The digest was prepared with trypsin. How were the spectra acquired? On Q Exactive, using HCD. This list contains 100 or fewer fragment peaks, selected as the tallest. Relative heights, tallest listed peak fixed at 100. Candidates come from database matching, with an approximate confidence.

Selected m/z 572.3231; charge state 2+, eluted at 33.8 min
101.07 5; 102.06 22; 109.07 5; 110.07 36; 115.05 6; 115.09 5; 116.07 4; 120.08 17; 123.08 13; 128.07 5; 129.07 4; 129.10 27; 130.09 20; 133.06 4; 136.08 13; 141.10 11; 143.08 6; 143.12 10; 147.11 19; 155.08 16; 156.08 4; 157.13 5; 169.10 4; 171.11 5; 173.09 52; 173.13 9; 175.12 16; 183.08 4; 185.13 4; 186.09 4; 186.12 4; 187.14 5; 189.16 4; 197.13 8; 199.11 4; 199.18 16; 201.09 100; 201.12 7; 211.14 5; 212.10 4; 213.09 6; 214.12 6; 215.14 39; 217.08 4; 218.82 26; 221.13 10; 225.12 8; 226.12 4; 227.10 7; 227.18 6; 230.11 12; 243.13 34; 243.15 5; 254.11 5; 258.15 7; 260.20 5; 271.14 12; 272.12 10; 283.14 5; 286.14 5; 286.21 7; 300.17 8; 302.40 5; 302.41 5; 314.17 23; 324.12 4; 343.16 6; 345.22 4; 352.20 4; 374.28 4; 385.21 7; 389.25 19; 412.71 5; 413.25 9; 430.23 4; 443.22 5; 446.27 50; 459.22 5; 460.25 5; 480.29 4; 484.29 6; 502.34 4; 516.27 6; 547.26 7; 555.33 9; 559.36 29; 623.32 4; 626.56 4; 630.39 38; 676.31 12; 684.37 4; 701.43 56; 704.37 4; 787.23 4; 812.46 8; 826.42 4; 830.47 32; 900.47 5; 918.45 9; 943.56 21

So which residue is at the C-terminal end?
It is lysine (K).

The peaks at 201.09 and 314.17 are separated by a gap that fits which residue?
For a gap of 113.08, the match is leucine or isoleucine (L/I), with residue mass 113.08.

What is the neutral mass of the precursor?
1142.632 Da, from (m/z − 1.00728) × 2.

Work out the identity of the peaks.
147.11 is y1+ | 389.25 is y2+ | 446.27 is y3+ | 559.36 is y4+ | 630.39 is y5+ | 701.43 is y6+ | 830.47 is y7+ | 943.56 is y8+ | 201.09 is b2+ | 314.17 is b3+ | 443.22 is b4+ | 129.10 is y1-H2O+ | 130.09 is y1-NH3+ | 812.46 is y7-H2O+ | 183.08 is b2-H2O+ | 173.09 is a2+ | 115.09 is int AA-CO | 143.08 is int AA | 143.12 is int LG-CO | 157.13 is int AL-CO | 171.11 is int LG | 185.13 is int AL | 215.14 is int EL-CO | 225.12 is int EL-H2O | 243.13 is int EL | 254.11 is int EAA-H2O | 272.12 is int EAA | 300.17 is int GK[GG] | 385.21 is int LEAA | 413.25 is int LGK[GG] | 484.29 is int ALGK[GG] | 102.06 is Imm-E

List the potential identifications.
AELEAALGK[GG]K
P(correct): 99%

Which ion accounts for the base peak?
Ion b2+ is the peak at m/z 201.09: the first 2 residues (AE), charge 1+.

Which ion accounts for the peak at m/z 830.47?
m/z 830.47 is due to y7+, that is, the last 7 residues (EAALGKK), charge 1+.